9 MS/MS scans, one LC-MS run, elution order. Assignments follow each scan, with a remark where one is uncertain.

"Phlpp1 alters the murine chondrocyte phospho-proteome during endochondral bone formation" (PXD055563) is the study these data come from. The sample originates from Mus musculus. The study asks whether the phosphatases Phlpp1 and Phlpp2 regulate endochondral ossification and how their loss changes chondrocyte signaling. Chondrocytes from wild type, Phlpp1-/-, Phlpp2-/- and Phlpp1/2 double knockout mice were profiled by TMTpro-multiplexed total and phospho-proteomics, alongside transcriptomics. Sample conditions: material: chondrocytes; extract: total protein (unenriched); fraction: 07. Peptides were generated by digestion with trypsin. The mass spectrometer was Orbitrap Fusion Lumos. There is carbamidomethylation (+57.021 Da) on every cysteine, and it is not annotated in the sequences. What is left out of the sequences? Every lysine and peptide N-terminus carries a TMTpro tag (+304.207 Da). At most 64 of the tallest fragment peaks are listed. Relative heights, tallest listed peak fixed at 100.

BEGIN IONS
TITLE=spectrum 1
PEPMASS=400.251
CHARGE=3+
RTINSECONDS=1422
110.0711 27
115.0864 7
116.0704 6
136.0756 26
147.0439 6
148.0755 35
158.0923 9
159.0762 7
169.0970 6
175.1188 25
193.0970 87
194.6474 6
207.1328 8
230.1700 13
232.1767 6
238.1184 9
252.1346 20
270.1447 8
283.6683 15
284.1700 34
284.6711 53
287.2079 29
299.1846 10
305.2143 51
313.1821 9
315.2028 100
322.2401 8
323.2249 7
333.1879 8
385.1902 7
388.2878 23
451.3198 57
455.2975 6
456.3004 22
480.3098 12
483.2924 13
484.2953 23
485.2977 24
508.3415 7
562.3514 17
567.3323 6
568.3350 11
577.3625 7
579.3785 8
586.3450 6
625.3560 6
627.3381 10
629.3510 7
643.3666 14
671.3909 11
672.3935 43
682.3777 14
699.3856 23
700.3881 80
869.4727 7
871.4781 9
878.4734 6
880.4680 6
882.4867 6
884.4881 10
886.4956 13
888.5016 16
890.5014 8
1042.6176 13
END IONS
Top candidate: no confident match

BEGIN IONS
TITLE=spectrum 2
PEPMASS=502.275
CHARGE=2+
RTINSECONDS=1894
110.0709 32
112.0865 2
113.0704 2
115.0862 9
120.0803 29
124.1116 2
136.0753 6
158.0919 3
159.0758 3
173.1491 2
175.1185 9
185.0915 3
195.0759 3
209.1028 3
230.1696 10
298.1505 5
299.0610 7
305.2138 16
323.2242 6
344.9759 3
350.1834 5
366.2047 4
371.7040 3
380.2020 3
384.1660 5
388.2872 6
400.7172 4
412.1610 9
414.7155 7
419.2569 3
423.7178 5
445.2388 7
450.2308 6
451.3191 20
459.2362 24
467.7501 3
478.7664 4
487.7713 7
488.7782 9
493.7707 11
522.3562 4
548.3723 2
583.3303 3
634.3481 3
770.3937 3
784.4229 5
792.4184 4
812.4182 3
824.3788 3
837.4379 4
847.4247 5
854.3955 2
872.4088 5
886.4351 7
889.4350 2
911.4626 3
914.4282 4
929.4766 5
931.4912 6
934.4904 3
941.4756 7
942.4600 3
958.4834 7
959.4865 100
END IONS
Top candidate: no peptide assigned

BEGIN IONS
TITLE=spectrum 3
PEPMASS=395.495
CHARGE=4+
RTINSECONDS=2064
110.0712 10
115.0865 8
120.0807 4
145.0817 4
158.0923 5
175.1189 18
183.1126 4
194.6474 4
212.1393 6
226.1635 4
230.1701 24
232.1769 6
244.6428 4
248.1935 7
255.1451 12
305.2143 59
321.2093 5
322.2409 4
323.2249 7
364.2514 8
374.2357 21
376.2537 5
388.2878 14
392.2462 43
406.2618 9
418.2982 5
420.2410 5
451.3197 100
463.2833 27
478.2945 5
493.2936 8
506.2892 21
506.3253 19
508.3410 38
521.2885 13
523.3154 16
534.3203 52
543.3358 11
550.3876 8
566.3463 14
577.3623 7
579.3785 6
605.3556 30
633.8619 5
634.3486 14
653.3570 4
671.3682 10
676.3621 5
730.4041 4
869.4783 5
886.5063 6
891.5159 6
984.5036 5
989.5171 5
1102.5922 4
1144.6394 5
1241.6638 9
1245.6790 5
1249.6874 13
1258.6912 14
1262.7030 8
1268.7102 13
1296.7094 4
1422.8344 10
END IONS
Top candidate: unknown

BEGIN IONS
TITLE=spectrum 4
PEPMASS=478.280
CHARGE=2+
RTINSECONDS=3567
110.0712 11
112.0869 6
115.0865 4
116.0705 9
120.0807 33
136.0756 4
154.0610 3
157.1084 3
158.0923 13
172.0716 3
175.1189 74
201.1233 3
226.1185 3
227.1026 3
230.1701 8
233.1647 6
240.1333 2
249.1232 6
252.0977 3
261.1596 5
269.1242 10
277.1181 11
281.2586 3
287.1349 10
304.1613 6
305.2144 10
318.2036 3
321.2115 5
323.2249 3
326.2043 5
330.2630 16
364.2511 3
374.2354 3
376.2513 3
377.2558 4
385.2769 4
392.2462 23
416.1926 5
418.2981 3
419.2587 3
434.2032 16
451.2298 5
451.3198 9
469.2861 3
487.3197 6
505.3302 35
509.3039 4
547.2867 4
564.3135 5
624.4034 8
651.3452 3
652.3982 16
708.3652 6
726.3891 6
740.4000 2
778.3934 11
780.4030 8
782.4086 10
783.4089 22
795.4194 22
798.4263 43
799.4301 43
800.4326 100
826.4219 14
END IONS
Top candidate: unknown

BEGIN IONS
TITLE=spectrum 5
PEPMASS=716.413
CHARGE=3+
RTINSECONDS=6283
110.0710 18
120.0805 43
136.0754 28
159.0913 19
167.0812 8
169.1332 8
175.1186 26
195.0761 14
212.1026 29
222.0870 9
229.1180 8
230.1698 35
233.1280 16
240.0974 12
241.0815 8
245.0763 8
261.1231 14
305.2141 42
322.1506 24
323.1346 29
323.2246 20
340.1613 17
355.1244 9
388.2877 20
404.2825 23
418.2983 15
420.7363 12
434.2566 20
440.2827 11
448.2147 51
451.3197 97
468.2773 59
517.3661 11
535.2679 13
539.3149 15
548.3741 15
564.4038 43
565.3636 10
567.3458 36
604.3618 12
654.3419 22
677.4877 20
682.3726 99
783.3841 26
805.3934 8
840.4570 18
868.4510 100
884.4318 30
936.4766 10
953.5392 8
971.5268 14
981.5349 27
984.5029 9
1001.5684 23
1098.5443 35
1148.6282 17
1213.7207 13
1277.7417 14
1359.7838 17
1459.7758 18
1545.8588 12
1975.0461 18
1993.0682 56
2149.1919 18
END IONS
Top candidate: no reliable match

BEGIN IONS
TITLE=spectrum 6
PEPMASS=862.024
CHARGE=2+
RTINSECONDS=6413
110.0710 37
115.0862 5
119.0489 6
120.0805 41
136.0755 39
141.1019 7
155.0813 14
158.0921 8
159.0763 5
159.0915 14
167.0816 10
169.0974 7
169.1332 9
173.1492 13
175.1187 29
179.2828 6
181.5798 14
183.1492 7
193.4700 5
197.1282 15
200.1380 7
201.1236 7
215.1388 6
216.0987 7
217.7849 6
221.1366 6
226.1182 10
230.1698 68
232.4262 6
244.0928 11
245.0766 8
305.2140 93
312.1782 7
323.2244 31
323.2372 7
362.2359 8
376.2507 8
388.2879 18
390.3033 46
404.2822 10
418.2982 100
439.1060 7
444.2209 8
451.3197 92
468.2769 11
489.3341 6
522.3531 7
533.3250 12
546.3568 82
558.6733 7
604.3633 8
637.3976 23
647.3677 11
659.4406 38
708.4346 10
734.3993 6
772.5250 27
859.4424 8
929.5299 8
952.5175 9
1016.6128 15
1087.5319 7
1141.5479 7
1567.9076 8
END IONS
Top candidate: LQILNEAWK 85% / anything else 15%
Formula: C68[13C]14H133N15[15N]4O20
Calculated mass: 1722.0325 Da
Organism: Mus musculus
Peak assignments: 159.0915 is immonium W; 305.2140 is whole tag; 390.3033 is a1; 418.2982 is b1; 451.3197 is y1; 546.3568 is b2; 637.3976 is y2; 659.4406 is b3; 708.4346 is y3; 772.5250 is b4

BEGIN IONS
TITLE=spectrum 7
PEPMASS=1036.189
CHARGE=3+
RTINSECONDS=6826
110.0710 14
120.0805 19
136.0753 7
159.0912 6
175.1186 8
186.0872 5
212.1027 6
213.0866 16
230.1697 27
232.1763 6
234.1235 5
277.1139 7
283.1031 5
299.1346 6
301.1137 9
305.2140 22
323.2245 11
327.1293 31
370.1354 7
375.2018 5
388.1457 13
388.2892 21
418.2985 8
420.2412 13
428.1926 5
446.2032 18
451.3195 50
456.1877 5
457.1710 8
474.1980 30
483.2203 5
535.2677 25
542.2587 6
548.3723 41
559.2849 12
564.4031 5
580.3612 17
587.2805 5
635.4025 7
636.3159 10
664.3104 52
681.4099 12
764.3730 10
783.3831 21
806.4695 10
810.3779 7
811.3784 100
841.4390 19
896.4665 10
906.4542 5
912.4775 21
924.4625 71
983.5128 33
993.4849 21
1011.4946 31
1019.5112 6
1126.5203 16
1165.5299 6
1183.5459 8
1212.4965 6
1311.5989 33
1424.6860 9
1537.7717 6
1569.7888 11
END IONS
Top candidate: unassigned

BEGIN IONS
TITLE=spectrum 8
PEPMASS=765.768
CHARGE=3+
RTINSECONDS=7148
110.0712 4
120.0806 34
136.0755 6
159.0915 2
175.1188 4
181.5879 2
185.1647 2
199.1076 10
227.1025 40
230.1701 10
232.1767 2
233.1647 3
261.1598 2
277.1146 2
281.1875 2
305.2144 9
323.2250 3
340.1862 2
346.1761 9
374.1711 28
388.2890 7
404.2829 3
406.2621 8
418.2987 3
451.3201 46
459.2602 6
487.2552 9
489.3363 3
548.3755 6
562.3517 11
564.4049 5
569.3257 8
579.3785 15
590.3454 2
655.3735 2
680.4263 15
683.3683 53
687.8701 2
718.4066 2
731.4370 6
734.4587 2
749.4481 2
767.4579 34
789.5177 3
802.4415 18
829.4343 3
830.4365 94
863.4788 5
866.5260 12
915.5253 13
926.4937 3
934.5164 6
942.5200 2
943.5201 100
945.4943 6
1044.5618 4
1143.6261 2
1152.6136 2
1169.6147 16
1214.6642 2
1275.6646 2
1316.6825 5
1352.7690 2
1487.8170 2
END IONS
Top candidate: TYNFLPEYLASIQK 98%
Formula: C96[13C]14H169N19[15N]4O29
Calculated mass: 2294.2808 Da
Organism: Mus musculus
Peak assignments: 120.0806 is immonium F; 136.0755 is immonium Y; 199.1076 is int. PE-CO; 227.1025 is int. PE; 233.1647 is int. FL-CO; 261.1598 is int. FL; 305.2144 is whole tag; 340.1862 is int. LPE; 406.2621 is b1; 451.3201 is y1; 487.2552 is int. FLPE; 562.3517 is y2-NH3; 569.3257 is b2; 579.3785 is y2; 655.3735 is a3; 683.3683 is b3; 802.4415 is a4; 830.4365 is b4; 915.5253 is a5; 926.4937 is b5-NH3; 943.5201 is b5; 1169.6147 is b7; 1352.7690 is y9

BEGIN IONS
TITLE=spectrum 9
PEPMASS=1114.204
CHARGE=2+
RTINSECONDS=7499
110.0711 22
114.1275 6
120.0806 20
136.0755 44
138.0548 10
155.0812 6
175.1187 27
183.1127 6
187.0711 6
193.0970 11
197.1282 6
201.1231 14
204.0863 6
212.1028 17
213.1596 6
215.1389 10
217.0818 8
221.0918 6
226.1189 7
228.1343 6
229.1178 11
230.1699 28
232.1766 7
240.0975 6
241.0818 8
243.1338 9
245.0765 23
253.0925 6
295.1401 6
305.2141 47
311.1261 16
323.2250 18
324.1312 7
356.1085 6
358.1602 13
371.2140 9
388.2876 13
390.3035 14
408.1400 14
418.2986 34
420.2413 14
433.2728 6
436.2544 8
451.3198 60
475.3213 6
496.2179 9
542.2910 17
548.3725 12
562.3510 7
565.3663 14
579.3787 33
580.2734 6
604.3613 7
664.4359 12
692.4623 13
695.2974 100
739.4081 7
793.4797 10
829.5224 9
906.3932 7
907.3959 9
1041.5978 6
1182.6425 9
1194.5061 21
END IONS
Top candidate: unknown